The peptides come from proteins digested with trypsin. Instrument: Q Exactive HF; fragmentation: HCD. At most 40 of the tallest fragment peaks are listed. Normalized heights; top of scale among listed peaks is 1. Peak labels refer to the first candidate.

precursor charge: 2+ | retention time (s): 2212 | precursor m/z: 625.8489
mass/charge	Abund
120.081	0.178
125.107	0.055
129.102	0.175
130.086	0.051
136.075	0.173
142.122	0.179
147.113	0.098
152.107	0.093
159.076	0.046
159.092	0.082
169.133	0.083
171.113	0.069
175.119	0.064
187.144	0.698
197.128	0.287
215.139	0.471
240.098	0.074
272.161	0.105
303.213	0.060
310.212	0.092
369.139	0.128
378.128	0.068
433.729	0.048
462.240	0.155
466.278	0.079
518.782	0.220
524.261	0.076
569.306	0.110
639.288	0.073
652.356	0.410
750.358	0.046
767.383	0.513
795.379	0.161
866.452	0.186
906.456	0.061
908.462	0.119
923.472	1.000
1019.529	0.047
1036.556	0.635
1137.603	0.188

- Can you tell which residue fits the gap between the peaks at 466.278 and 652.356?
  The difference is 186.078, which corresponds to tryptophan (W), residue mass 186.079.

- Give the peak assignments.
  {"923.47": "y7", "187.14": "a2", "1036.56": "y8", "767.38": "y5", "215.14": "b2", "652.36": "y4", "197.13": "b2-H2O", "518.78": "y8++", "1137.60": "y9", "866.45": "y6", "129.10": "y1-H2O", "136.08": "Imm-Y", "462.24": "y7++", "569.31": "y9++", "272.16": "internal TLG", "147.11": "y1", "310.21": "b3-H2O", "159.09": "Imm-W", "466.28": "y3", "171.11": "internal LG", "303.21": "y2", "130.09": "y1-NH3", "433.73": "y6++", "1019.53": "y8-NH3", "750.36": "y5-NH3"}

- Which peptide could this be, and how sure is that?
  LTLGVDWYRK
Probability: 99%
Close rivals: -